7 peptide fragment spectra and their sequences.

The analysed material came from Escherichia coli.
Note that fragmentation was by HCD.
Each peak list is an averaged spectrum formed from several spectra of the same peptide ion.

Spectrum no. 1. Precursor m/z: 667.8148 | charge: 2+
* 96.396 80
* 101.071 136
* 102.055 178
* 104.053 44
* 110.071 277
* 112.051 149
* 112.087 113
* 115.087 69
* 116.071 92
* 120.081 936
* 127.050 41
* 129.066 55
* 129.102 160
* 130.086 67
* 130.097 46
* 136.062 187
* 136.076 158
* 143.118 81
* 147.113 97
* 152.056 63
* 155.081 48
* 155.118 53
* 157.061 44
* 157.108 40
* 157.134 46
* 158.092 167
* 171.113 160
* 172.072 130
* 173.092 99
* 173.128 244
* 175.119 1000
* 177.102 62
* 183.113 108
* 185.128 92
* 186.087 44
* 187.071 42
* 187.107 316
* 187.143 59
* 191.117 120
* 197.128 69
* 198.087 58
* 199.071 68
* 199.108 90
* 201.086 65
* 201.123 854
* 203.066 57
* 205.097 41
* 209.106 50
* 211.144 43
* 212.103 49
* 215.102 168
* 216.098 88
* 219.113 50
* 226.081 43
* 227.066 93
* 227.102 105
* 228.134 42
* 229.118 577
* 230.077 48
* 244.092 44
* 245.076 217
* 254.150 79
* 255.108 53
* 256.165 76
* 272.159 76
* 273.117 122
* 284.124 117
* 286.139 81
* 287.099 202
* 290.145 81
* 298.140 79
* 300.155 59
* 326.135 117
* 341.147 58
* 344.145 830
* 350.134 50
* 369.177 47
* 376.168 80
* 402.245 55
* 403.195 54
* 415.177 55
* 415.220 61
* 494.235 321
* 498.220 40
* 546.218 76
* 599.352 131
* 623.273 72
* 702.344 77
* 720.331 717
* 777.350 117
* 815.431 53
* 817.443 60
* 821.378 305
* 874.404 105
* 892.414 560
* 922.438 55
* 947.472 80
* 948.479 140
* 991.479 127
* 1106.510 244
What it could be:
1) VEDVATPEGFDR: high, 99%
Peaks accounted for: 102.055 (Imm-E), 112.087 (Imm-R-NH3), 120.081 (Imm-F), 143.118 (internal VA-CO), 155.081 (internal AT-H2O), 157.108 (y_1-H2O+), 158.092 (y_1-NH3+), 171.113 (internal VA), 173.092 (internal AT), 175.119 (y_1+), 177.102 (internal GF-CO), 187.071 (internal EG), 187.107 (internal DV-CO), 199.108 (internal TP), 201.123 (a_2+), 205.097 (internal GF), 215.102 (internal DV), 227.066 (internal ED-H2O), 227.102 (internal PE), 229.118 (b_2+), 245.076 (internal ED), 254.150 (internal VAT-H2O), 272.159 (internal VAT), 273.117 (y_2-NH3+), 284.124 (internal PEG), 286.139 (internal DVA), 290.145 (y_2+), 326.135 (b_3-H2O+), 344.145 (b_3+), 415.177 (internal EDVA), 494.235 (y_4+), 546.218 (internal PEGFD), 623.273 (y_5+), 720.331 (y_6+), 821.378 (y_7+), 874.404 (y_8-H2O+), 892.414 (y_8+), 991.479 (y_9+), 1106.510 (y_10+)

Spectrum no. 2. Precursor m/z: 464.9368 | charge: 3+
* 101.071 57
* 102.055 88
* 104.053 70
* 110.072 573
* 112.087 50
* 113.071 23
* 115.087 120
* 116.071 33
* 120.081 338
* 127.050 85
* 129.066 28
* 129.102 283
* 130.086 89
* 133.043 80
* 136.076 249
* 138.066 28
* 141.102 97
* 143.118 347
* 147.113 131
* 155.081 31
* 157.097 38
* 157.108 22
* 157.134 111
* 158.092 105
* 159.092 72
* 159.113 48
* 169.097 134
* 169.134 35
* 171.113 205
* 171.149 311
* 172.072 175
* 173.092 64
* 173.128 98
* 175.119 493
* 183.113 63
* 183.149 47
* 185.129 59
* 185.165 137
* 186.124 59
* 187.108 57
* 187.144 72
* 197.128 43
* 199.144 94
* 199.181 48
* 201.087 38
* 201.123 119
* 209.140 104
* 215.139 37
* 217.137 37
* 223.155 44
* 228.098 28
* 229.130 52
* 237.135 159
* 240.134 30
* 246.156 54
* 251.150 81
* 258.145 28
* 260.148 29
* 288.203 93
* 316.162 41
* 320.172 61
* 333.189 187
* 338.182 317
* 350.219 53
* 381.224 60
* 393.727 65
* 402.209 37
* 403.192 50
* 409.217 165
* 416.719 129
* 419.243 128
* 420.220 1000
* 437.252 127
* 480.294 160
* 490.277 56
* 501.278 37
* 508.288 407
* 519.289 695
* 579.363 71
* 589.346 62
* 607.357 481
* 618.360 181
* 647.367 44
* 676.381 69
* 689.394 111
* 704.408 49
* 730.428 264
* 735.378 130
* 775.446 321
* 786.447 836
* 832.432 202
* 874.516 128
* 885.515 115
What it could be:
1) VASLHVPAVVSSAR: high, 99%
Peaks accounted for: 110.072 (Imm-H), 112.087 (Imm-R-NH3), 141.102 (internal PA-CO), 143.118 (a_2+), 157.108 (y_1-H2O+), 158.092 (y_1-NH3+), 159.113 (internal VS-CO), 169.097 (internal PA), 169.134 (internal VP-CO), 171.113 (b_2+), 171.149 (internal VV-CO), 173.128 (internal SL-CO), 175.119 (y_1+), 183.113 (internal SL-H2O), 187.108 (internal VS), 197.128 (internal VP), 199.144 (internal VV), 201.123 (internal SL), 209.140 (internal HV-CO), 223.155 (internal LH-CO), 229.130 (y_2-NH3+), 237.135 (internal HV), 240.134 (b_3-H2O+), 246.156 (y_2+), 251.150 (internal LH), 258.145 (b_3+), 260.148 (y_5++), 316.162 (y_3-NH3+), 320.172 (internal SLH-H2O), 333.189 (y_3+), 338.182 (internal SLH), 350.219 (internal LHV), 393.727 (y_8++), 402.209 (y_4-H2O+), 403.192 (y_4-NH3+), 409.217 (internal ASLH), 420.220 (y_4+), 437.252 (internal SLHV), 480.294 (a_5+), 490.277 (b_5-H2O+), 501.278 (y_5-H2O+), 508.288 (b_5+), 519.289 (y_5+), 579.363 (a_6+), 589.346 (b_6-H2O+), 607.357 (b_6+), 618.360 (y_6+), 647.367 (y_13++), 689.394 (y_7+), 704.408 (b_7+), 775.446 (b_8+), 786.447 (y_8+), 874.516 (b_9+), 885.515 (y_9+)

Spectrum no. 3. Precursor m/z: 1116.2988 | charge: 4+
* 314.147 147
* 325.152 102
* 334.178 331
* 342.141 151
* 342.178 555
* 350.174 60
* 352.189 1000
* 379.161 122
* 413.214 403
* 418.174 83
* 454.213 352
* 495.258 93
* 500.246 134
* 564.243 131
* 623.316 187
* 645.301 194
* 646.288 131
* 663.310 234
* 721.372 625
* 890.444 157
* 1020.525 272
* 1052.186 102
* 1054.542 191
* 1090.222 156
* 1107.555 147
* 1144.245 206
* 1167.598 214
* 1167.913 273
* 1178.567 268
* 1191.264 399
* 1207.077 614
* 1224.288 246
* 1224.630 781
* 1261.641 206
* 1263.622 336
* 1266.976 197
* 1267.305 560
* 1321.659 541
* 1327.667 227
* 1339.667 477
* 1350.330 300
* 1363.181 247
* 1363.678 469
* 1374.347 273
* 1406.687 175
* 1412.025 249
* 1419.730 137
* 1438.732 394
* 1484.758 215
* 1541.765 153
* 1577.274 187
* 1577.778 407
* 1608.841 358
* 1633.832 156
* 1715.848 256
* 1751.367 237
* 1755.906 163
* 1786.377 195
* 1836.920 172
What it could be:
1) VQNASYQ(deam)VAAYLADEIAKLGPYEFIC(cam)TGRPDEGIPAVC(cam)FK: fairly high, 85%
Peaks accounted for: 314.147 (internal QNA), 325.152 (b_3-NH3+), 342.178 (b_3+), 413.214 (b_4+), 454.213 (y_3+), 500.246 (b_5+), 645.301 (b_6-H2O+), 646.288 (b_6-NH3+), 663.310 (b_6+), 721.372 (y_6+), 1020.525 (y_9+), 1167.598 (y_31+++), 1178.567 (y_20++), 1191.264 (b_32+++), 1207.077 (y_21++), 1224.288 (y_33+++), 1224.630 (y_33+++ 13C), 1263.622 (y_22++), 1267.305 (y_34+++), 1321.659 (y_35+++), 1327.667 (y_23++), 1363.181 (y_24++), 1363.678 (b_13-NH3+), 1374.347 (y_37+++), 1419.730 (y_25++), 1541.765 (y_27++), 1577.274 (y_28++), 1577.778 (y_28++ 13C), 1633.832 (y_29++), 1786.377 (b_32++)

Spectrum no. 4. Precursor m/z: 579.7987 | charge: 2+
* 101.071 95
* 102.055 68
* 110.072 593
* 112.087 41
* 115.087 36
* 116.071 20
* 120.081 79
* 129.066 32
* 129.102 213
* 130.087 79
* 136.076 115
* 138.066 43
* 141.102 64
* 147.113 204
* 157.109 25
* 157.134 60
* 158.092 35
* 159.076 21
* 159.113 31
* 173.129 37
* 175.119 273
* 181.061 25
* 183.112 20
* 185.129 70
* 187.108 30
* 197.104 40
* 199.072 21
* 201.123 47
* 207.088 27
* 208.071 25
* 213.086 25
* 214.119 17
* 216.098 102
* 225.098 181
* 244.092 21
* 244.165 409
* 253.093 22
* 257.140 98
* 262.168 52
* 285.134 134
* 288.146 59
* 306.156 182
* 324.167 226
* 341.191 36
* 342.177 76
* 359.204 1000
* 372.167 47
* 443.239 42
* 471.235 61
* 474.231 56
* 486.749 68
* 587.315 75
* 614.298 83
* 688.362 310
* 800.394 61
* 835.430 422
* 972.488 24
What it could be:
1) VSHFTIDPSR: high, 99%
Peaks accounted for: 110.072 (Imm-H), 112.087 (Imm-R-NH3), 120.081 (Imm-F), 157.109 (y_1-H2O+), 158.092 (y_1-NH3+), 159.113 (a_2+), 175.119 (y_1+), 187.108 (b_2+), 197.104 (internal SH-CO), 207.088 (internal SH-H2O), 213.086 (internal DP), 225.098 (internal SH), 257.140 (internal HF-CO), 285.134 (internal HF), 306.156 (b_3-H2O+), 324.167 (b_3+), 341.191 (y_3-H2O+), 342.177 (y_3-NH3+), 359.204 (y_3+), 372.167 (internal SHF), 443.239 (a_4+), 471.235 (b_4+), 474.231 (y_4+), 486.749 (y_8++), 587.315 (y_5+), 688.362 (y_6+), 800.394 (b_7+), 835.430 (y_7+), 972.488 (y_8+)

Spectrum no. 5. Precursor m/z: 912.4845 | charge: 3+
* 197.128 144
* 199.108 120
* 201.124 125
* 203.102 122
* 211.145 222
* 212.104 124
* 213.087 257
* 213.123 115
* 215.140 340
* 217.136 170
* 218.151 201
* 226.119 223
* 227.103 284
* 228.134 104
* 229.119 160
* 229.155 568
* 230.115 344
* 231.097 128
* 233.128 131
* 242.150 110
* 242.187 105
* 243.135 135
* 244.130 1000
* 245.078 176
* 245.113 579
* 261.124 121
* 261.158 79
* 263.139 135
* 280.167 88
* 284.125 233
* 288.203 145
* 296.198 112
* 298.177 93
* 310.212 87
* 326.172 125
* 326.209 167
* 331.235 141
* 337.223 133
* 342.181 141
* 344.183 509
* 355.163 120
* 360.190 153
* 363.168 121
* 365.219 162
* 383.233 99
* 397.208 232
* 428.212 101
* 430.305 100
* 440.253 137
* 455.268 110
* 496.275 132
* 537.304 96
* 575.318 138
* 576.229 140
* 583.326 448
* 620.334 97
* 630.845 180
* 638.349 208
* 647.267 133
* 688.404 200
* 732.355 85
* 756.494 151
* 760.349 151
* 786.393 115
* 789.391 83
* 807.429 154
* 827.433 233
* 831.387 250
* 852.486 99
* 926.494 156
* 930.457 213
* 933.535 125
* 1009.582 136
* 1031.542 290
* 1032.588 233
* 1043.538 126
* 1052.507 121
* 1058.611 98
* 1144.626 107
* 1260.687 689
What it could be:
1) VIFSQLVDEITTEPDYEAALAVLKA: fairly high, 90%
Peaks accounted for: 201.124 (y_2-NH3+), 218.151 (y_2+), 331.235 (y_3+), 430.305 (y_4+), 575.318 (b_5+), 630.845 (y_12++), 688.404 (b_6+), 756.494 (y_8+), 1031.542 (b_9+), 1144.626 (b_10+), 1260.687 (y_12+)

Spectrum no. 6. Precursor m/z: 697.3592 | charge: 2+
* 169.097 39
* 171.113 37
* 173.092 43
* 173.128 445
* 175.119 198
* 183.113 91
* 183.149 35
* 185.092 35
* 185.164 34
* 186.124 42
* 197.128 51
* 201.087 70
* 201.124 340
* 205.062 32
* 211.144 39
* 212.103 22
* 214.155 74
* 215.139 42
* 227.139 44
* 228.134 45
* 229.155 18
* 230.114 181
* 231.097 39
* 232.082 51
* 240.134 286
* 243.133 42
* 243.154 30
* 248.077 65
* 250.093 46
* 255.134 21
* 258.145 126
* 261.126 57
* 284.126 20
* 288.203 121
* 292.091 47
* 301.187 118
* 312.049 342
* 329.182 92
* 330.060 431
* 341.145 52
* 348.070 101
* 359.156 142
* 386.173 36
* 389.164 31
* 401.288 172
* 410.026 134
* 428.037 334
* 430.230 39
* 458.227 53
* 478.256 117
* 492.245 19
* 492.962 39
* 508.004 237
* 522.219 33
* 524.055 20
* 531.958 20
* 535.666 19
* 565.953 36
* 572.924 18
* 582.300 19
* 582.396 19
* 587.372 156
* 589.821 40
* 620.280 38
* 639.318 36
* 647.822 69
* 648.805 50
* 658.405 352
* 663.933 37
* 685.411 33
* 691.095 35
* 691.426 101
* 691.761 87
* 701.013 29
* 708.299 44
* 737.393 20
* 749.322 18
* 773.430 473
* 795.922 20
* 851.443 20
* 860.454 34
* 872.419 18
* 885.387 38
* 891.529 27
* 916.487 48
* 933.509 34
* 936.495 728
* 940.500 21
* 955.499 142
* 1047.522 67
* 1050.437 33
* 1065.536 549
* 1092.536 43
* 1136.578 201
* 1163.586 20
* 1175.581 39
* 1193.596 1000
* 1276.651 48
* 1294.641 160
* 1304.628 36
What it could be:
1) VTGAEYDAWLIR: high, 99%
Peaks accounted for: 173.092 (internal AE-CO), 173.128 (a_2+), 175.119 (y_1+), 183.113 (b_2-H2O+), 201.087 (internal AE), 201.124 (b_2+), 212.103 (internal TGA-H2O), 230.114 (internal TGA), 240.134 (b_3-H2O+), 258.145 (b_3+), 288.203 (y_2+), 301.187 (a_4+), 329.182 (b_4+), 359.156 (internal TGAE), 401.288 (y_3+), 430.230 (a_5+), 458.227 (b_5+), 587.372 (y_4+), 639.318 (y_11-NH3++), 647.822 (y_11++), 658.405 (y_5+), 773.430 (y_6+), 936.495 (y_7+), 1047.522 (y_8-H2O+), 1065.536 (y_8+), 1136.578 (y_9+), 1175.581 (y_10-H2O+), 1193.596 (y_10+), 1294.641 (y_11+)

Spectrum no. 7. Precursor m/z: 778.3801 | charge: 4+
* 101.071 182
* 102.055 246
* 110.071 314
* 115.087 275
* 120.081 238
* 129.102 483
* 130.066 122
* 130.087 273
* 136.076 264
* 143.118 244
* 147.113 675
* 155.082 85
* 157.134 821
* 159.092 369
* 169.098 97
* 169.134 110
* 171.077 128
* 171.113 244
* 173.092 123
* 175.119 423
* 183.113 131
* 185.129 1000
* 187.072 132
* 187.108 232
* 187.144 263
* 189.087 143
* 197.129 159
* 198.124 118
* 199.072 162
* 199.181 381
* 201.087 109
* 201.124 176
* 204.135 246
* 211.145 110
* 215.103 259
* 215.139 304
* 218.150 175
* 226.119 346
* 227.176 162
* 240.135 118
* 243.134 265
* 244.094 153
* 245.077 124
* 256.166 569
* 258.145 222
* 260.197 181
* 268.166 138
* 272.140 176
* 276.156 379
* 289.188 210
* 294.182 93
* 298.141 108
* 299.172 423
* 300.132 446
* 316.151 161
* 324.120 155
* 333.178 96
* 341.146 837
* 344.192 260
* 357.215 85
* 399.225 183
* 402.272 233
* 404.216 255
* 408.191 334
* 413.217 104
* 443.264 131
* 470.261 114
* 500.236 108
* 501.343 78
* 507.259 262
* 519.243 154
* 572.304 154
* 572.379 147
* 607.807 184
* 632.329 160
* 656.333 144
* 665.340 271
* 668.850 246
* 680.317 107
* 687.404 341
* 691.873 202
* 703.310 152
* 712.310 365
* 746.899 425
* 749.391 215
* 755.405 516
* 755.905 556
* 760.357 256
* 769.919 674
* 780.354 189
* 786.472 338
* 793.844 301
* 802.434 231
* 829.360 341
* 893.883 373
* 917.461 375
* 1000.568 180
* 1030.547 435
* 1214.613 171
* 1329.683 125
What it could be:
1) VDTIEDHIM(ox)HSEYAEVPQDVVDAVLAAK: high, 99%
Peaks accounted for: 101.071 (Imm-Q), 102.055 (Imm-E), 110.071 (Imm-H), 129.102 (y_1-H2O+), 130.087 (y_1-NH3+), 136.076 (Imm-Y), 147.113 (y_1+), 187.108 (a_2+), 201.124 (y_2-NH3+), 215.103 (b_2+), 218.150 (y_2+), 256.166 (internal LAA), 289.188 (y_3+), 298.141 (b_3-H2O+), 316.151 (b_3+), 341.146 (internal PQD), 399.225 (internal DAVL), 402.272 (y_4+), 501.343 (y_5+), 572.379 (y_6+), 687.404 (y_7+), 703.310 (b_12-H2O++), 712.310 (b_12++), 786.472 (y_8+), 793.844 (b_13++), 829.360 (b_14++), 893.883 (b_15++), 1000.568 (y_10+)